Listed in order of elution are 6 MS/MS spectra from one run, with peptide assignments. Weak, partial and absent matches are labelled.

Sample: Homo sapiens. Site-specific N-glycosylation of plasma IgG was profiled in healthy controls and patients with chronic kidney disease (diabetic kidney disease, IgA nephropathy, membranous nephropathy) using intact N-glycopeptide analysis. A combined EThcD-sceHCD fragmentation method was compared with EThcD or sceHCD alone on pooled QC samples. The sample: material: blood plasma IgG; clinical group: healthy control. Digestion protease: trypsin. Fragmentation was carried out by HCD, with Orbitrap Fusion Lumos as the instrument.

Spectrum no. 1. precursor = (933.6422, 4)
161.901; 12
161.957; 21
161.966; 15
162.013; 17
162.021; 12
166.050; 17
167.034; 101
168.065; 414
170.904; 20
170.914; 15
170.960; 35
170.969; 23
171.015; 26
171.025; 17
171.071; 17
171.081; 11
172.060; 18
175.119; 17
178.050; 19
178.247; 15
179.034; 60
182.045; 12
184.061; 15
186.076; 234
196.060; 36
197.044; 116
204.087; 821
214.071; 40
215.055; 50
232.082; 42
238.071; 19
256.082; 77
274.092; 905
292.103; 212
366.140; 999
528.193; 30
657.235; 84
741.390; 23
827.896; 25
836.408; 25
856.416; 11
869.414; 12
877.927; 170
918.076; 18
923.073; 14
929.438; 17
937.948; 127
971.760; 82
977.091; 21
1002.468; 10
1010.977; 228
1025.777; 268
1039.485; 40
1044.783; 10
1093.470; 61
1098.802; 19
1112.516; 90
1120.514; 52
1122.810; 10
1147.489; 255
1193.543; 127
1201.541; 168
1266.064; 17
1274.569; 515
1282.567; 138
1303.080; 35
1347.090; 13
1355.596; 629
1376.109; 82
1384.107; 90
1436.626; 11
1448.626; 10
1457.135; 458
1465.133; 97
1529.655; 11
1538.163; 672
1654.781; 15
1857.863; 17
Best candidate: unassigned

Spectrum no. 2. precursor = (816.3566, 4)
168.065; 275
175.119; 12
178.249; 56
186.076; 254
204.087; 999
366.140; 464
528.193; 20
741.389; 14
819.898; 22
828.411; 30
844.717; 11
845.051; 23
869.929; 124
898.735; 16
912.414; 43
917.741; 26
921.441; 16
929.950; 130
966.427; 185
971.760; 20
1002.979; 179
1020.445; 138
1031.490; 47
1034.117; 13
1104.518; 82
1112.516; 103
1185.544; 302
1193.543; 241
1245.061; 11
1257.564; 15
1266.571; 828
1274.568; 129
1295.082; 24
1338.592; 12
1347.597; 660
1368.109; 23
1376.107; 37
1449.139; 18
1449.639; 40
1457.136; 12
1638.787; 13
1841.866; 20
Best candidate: no peptide assigned

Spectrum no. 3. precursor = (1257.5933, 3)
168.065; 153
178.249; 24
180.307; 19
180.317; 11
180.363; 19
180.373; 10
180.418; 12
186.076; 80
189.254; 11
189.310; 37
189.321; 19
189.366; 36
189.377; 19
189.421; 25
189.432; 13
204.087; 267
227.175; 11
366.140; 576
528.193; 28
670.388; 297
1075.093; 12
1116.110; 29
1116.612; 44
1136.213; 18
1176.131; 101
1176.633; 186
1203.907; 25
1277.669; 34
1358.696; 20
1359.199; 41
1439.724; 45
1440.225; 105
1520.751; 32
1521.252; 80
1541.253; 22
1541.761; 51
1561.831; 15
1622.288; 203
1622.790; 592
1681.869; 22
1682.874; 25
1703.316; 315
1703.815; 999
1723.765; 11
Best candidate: none found

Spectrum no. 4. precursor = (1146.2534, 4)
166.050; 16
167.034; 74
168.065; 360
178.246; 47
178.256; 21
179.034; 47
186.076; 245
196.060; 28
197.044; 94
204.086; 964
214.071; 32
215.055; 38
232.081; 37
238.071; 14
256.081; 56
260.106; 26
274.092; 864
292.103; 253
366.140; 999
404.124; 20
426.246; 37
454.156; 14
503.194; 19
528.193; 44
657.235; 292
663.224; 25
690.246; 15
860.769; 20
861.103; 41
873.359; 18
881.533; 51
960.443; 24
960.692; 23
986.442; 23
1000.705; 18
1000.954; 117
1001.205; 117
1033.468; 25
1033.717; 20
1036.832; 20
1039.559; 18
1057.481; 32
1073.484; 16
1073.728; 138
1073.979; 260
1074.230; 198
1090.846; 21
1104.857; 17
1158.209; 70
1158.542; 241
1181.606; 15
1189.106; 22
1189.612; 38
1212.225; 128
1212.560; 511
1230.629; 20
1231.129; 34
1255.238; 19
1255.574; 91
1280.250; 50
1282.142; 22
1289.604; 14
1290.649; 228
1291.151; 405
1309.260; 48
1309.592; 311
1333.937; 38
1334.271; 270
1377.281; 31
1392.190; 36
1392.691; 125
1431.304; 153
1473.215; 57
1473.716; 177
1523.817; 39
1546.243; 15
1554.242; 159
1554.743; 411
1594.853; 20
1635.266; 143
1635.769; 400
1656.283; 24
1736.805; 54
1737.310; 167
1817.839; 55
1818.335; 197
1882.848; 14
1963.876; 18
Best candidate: VC(cam)QDC(cam)PLLAPLN(HexNAc4Hex5NeuAc2)DTRVVHAAK (prob. 0.90)
Peak annotations: 366.140 is ox HexHexNAc, 204.086 is ox HexNAc, 274.092 is ox NeuAc-H2O, 1554.743 is Y4 2+ isotope, 1291.151 is Y1 2+ isotope, 1635.769 is Y5 2+ isotope, 168.065 is ox HexNAc-2H2O, 657.235 is ox HexHexNAcNeuAc, 292.103 is ox NeuAc, 186.076 is ox HexNAc-H2O, 1290.649 is Y1 2+, 1473.716 is Y3 2+ isotope, 1554.242 is Y4 2+, 1635.266 is Y5 2+, 1473.215 is Y3 2+, 1736.805 is b15-NH3, 881.533 is y8, 528.193 is ox Hex2HexNAc, 861.103 is Y1 3+ isotope, 1189.612 is Y0 2+ isotope, 426.246 is y4, 1392.190 is Y2 2+, 1057.481 is b9, 260.106 is b2, 663.224 is b5, 986.442 is b8, 1189.106 is Y0 2+, 860.769 is Y1 3+, 404.124 is internal C(cam)QD, 503.194 is b4, 873.359 is b7

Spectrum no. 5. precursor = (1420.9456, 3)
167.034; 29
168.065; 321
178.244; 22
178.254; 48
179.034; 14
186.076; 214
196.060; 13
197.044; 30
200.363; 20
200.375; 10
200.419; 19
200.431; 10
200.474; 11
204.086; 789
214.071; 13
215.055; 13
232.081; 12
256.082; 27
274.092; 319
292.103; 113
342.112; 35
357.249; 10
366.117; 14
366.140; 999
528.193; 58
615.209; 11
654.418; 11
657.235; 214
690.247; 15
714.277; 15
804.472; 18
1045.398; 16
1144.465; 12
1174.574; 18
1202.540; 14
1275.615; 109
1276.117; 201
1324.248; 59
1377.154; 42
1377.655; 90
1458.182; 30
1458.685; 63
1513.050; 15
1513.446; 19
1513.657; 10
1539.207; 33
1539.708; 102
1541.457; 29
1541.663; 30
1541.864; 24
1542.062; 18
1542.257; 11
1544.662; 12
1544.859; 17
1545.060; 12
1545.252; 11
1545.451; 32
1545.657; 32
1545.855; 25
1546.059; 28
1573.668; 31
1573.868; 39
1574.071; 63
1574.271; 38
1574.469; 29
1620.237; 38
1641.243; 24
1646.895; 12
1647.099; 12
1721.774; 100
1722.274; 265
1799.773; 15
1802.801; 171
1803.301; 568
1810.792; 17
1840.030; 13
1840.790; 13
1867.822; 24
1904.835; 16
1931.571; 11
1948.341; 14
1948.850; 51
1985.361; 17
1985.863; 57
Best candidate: LAGKPTHVN(HexNAc4Hex5NeuAc1)VSVVMAEVDGTC(cam)Y (prob. 0.90)
Peak annotations: 366.140 is ox HexHexNAc, 204.086 is ox HexNAc, 168.065 is ox HexNAc-2H2O, 274.092 is ox NeuAc-H2O, 186.076 is ox HexNAc-H2O, 657.235 is ox HexHexNAcNeuAc, 1276.117 is Y1 2+ isotope, 292.103 is ox NeuAc, 1275.615 is Y1 2+, 1539.708 is Y4 2+ isotope, 1377.655 is Y2 2+ isotope, 1458.685 is Y3 2+ isotope, 528.193 is ox Hex2HexNAc, 1377.154 is Y2 2+, 1620.237 is Y5 2+, 342.112 is y2, 1539.207 is Y4 2+, 1458.182 is Y3 2+, 804.472 is b8, 1045.398 is y9, 714.277 is y6, 1144.465 is y10, 615.209 is y5

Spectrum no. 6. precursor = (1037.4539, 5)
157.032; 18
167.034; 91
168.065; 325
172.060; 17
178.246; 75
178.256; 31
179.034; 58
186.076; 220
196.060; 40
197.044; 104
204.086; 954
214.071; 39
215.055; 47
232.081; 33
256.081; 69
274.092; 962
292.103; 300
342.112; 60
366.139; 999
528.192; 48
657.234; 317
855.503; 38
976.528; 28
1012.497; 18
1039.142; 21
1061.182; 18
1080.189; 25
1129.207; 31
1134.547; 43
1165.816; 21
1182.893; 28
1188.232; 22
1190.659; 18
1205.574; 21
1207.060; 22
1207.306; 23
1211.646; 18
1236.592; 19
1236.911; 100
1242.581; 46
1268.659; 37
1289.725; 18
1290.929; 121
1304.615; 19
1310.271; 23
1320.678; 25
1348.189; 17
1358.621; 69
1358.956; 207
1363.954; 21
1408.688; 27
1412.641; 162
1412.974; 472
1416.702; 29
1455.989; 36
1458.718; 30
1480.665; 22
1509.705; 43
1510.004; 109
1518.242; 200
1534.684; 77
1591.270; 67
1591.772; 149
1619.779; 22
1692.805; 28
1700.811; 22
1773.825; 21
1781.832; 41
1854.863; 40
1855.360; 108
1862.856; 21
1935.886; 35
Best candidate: unidentified